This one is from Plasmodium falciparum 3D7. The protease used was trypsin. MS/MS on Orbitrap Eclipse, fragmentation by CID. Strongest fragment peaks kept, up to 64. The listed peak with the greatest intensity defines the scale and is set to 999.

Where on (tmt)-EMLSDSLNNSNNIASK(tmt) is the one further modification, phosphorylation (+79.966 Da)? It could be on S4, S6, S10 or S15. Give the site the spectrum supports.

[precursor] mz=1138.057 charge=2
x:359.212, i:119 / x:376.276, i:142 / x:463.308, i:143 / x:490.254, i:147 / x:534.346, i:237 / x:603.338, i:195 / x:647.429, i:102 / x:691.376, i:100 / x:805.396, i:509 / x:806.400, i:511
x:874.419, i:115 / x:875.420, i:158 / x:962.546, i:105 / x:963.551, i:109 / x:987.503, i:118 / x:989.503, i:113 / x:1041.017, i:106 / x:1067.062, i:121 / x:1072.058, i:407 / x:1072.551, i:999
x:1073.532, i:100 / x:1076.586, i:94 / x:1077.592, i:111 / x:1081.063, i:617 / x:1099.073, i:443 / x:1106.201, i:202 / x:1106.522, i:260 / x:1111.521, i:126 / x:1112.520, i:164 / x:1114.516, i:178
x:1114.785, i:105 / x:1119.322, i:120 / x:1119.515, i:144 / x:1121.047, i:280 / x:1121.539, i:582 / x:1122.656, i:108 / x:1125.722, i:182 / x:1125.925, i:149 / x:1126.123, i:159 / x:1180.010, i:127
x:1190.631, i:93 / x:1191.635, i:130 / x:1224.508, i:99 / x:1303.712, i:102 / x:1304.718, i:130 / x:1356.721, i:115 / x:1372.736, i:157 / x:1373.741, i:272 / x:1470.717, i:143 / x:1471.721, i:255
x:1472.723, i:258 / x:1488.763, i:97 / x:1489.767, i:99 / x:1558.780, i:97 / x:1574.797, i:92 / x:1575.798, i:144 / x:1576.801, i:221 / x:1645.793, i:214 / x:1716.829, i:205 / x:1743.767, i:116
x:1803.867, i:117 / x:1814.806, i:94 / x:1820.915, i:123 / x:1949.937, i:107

The residue carrying it is S6: (tmt)-EMLSDS(ph)LNNSNNIASK(tmt). Evidence: b(5) at 805.396 and y(11) at 1470.717. Fits S6. Does not fit S4. There is a fit between y(7) at 962.546, y(8) at 1076.586 and y(10) at 1303.712 and S6, and none between y(7) at 962.546, y(8) at 1076.586 and y(10) at 1303.712 and S10. y(2) at 463.308, y(3) at 534.346 and y(7) at 962.546 will fit S6 but will not fit S15.

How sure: 99%
Identified fragments: y(1) +K(tmt) 376.276; y(2) +S 463.308; y(3) +A 534.346; y(4) +I 647.429; y(7) +SNN 962.546; y(8) +N 1076.586; y(9) +N 1190.631; y(10) +L 1303.712; y(11) +S(ph) 1470.717; b(1) +(tmt)-E 359.212; b(2) +M 490.254; b(3) +L 603.338; b(5) +SD 805.396; y(11)-H3PO4 1372.736; y(13)-H3PO4 1574.797; b(6)-H3PO4 874.419; b(7)-H3PO4 987.503; b(5) iso1 806.400; y(7) iso1 963.551; y(8) iso1 1077.592; y(9) iso1 1191.635; y(10) iso1 1304.718; y(11) iso1 1471.721; y(11) iso2 1472.723; y(13)-H3PO4 iso1 1575.798; y(13)-H3PO4 iso2 1576.801